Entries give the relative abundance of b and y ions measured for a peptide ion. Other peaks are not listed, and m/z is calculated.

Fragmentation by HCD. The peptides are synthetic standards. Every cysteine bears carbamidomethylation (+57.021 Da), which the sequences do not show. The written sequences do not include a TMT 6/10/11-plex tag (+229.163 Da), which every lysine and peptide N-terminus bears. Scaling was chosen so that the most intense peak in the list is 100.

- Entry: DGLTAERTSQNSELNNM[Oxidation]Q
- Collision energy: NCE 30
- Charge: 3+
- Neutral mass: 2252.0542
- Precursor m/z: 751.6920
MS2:
m/z: 147.076 | I: 30 (y(1))
m/z: 294.112 | I: 23 (y(2))
m/z: 345.197 | I: 16 (b(1))
m/z: 408.155 | I: 10 (y(3))
m/z: 486.769 | I: 4 (b(7)++)
m/z: 515.303 | I: 3 (b(3))
m/z: 522.198 | I: 5 (y(4))
m/z: 580.809 | I: 6 (b(9)++)
m/z: 616.350 | I: 7 (b(4))
m/z: 644.838 | I: 20 (b(10)++)
m/z: 701.860 | I: 31 (b(11)++)
m/z: 745.376 | I: 40 (b(12)++)
m/z: 809.897 | I: 100 (b(13)++)
m/z: 866.439 | I: 88 (b(14)++)
m/z: 923.461 | I: 63 (b(15)++)
m/z: 980.482 | I: 43 (b(16)++)
m/z: 1054.000 | I: 10 (b(17)++)
END

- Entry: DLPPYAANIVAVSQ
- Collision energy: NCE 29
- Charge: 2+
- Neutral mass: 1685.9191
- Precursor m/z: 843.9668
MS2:
m/z: 147.076 | I: 31 (y(1))
m/z: 234.108 | I: 100 (y(2))
m/z: 333.177 | I: 15 (y(3))
m/z: 345.197 | I: 8 (b(1))
m/z: 404.214 | I: 15 (y(4))
m/z: 458.281 | I: 35 (b(2))
m/z: 503.282 | I: 8 (y(5))
m/z: 555.334 | I: 12 (b(3))
m/z: 815.450 | I: 62 (b(5))
m/z: 886.487 | I: 46 (b(6))
m/z: 957.524 | I: 35 (b(7))
m/z: 1071.567 | I: 73 (b(8))
m/z: 1184.651 | I: 35 (b(9))
m/z: 1283.720 | I: 31 (b(10))
m/z: 1354.757 | I: 31 (b(11))
m/z: 1453.825 | I: 15 (b(12))
END

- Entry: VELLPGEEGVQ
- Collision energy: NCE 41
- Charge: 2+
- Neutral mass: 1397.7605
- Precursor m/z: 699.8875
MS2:
m/z: 147.076 | I: 36 (y(1))
m/z: 246.145 | I: 3 (y(2))
m/z: 329.239 | I: 11 (b(1))
m/z: 458.281 | I: 64 (b(2))
m/z: 571.365 | I: 100 (b(3))
m/z: 684.449 | I: 92 (b(4))
m/z: 781.502 | I: 1 (b(5))
m/z: 838.524 | I: 8 (b(6))
m/z: 967.566 | I: 9 (b(7))
m/z: 1096.609 | I: 4 (b(8))
m/z: 1153.630 | I: 5 (b(9))
END

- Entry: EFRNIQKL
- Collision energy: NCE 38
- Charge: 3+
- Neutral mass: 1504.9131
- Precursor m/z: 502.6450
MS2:
m/z: 132.102 | I: 10 (y(1))
m/z: 245.184 | I: 4 (y(2)++)
m/z: 331.695 | I: 42 (b(3)++)
m/z: 359.213 | I: 52 (b(1))
m/z: 388.716 | I: 22 (b(4)++)
m/z: 445.258 | I: 6 (b(5)++)
m/z: 489.360 | I: 92 (y(2))
m/z: 506.281 | I: 28 (b(2))
m/z: 509.288 | I: 14 (b(6)++)
m/z: 574.361 | I: 100 (y(7)++)
m/z: 617.418 | I: 92 (y(3))
m/z: 662.382 | I: 6 (b(3))
m/z: 730.502 | I: 24 (y(4))
m/z: 844.545 | I: 22 (y(5))
m/z: 1017.568 | I: 8 (b(6))
END

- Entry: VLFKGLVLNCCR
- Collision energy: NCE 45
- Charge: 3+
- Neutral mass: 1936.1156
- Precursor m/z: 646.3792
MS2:
m/z: 175.119 | I: 87 (y(1))
m/z: 329.239 | I: 100 (b(1))
m/z: 335.150 | I: 17 (y(2))
m/z: 442.323 | I: 65 (b(2))
m/z: 473.828 | I: 16 (b(4)++)
m/z: 495.180 | I: 15 (y(3))
m/z: 502.339 | I: 69 (b(5)++)
m/z: 558.881 | I: 69 (b(6)++)
m/z: 589.391 | I: 25 (b(3))
m/z: 608.415 | I: 36 (b(7)++)
m/z: 609.223 | I: 18 (y(4))
m/z: 721.979 | I: 9 (b(9)++)
m/z: 722.307 | I: 26 (y(5))
m/z: 804.949 | I: 8 (y(11)++)
m/z: 821.376 | I: 23 (y(6))
m/z: 934.460 | I: 13 (y(7))
m/z: 991.481 | I: 44 (y(8))
m/z: 1608.892 | I: 7 (y(11))
END

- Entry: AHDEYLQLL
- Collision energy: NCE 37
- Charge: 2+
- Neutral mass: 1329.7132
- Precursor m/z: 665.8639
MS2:
m/z: 132.102 | I: 6 (y(1))
m/z: 245.186 | I: 8 (y(2))
m/z: 301.207 | I: 5 (b(1))
m/z: 341.672 | I: 94 (b(4)++)
m/z: 423.203 | I: 100 (b(5)++)
m/z: 438.266 | I: 9 (b(2))
m/z: 479.745 | I: 12 (b(6)++)
m/z: 543.775 | I: 6 (b(7)++)
m/z: 553.293 | I: 22 (b(3))
m/z: 600.317 | I: 1 (b(8)++)
m/z: 682.336 | I: 48 (b(4))
m/z: 845.399 | I: 48 (b(5))
m/z: 958.483 | I: 26 (b(6))
m/z: 1086.542 | I: 8 (b(7))
END

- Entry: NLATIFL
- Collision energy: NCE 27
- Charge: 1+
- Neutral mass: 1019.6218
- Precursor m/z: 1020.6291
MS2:
m/z: 279.170 | I: 1 (y(2))
m/z: 344.213 | I: 16 (b(1))
m/z: 457.297 | I: 27 (b(2))
m/z: 528.334 | I: 47 (b(3))
m/z: 629.382 | I: 68 (b(4))
m/z: 742.466 | I: 100 (b(5))
m/z: 889.534 | I: 53 (b(6))
END

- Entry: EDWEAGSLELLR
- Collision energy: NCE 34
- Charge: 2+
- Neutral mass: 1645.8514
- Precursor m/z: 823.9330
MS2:
m/z: 175.119 | I: 67 (y(1))
m/z: 288.203 | I: 7 (y(2))
m/z: 359.213 | I: 36 (b(1))
m/z: 401.287 | I: 27 (y(3))
m/z: 474.240 | I: 100 (b(2))
m/z: 530.330 | I: 3 (y(4))
m/z: 643.414 | I: 3 (y(5))
m/z: 660.319 | I: 11 (b(3))
m/z: 787.467 | I: 21 (y(7))
m/z: 789.362 | I: 32 (b(4))
m/z: 858.504 | I: 29 (y(8))
m/z: 860.399 | I: 14 (b(5))
m/z: 917.420 | I: 11 (b(6))
m/z: 987.547 | I: 9 (y(9))
m/z: 1004.452 | I: 16 (b(7))
m/z: 1117.536 | I: 6 (b(8))
m/z: 1173.626 | I: 37 (y(10))
m/z: 1246.579 | I: 17 (b(9))
m/z: 1288.653 | I: 11 (y(11))
m/z: 1359.663 | I: 7 (b(10))
m/z: 1472.747 | I: 7 (b(11))
END

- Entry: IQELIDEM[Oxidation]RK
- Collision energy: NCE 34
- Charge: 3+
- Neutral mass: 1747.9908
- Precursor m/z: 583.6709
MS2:
m/z: 266.692 | I: 12 (y(2)++)
m/z: 340.210 | I: 67 (y(3)++)
m/z: 343.254 | I: 32 (b(1))
m/z: 376.276 | I: 30 (y(1))
m/z: 404.731 | I: 100 (y(4)++)
m/z: 462.245 | I: 3 (y(5)++)
m/z: 471.313 | I: 15 (b(2))
m/z: 575.329 | I: 12 (y(7)++)
m/z: 600.355 | I: 45 (b(3))
m/z: 639.850 | I: 2 (y(8)++)
m/z: 687.368 | I: 2 (b(9)++)
m/z: 703.879 | I: 10 (y(9)++)
m/z: 713.440 | I: 30 (b(4))
m/z: 826.524 | I: 10 (b(5))
m/z: 941.551 | I: 47 (b(6))
m/z: 1070.593 | I: 15 (b(7))
END